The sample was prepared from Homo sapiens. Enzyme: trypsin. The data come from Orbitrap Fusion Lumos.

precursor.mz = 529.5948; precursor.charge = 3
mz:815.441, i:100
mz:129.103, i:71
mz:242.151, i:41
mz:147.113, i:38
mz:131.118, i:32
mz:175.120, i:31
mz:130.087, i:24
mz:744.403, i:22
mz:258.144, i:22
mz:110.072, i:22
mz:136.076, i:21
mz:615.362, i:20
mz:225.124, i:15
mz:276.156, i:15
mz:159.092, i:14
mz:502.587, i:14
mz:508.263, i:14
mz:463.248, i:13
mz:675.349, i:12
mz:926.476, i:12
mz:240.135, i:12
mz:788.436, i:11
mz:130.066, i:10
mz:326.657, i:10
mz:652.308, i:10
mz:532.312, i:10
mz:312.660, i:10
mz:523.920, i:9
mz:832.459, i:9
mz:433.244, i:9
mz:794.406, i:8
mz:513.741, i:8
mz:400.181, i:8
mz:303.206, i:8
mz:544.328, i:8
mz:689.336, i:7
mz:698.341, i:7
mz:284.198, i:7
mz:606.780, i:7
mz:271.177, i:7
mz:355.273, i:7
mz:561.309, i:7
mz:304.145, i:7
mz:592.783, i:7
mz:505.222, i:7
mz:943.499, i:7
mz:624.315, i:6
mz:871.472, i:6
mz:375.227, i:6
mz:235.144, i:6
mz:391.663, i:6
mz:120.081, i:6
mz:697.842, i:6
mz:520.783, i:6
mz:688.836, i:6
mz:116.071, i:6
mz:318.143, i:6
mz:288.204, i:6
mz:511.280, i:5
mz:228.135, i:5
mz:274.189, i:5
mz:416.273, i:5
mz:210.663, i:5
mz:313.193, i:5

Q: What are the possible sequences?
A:
1. KEQEHM(ox)INWVEK 0.99

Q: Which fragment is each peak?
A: immonium H at 110.072, y1-H2O at 129.103, y2-NH3(2+) at 130.066, y1-NH3 at 130.087, y1 at 147.113, immonium W at 159.092, b2-H2O at 240.135, b2 at 258.144, y2 at 276.156, b5-NH3(2+) at 318.143, b5(2+) at 326.657, y3 at 375.227, b6-NH3(2+) at 391.663, b6(2+) at 400.181, b8-NH3(2+) at 505.222, precursor-CH4SO(3+) at 508.263, b8(2+) at 513.741, precursor-NH3(3+) at 523.920, y4 at 561.309, y9-NH3(2+) at 592.783, b9(2+) at 606.780, a5 at 624.315, b5 at 652.308, y5 at 675.349, y6 at 788.436, y7-CH4SO at 871.472

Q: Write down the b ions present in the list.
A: b2, b5, b6, b8 and b9.

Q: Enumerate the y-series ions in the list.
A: y1, y2, y3, y4, y5 and y6.

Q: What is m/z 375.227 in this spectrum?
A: Peak m/z 375.227 -> y3: the last 3 residues (VEK), charge 1+.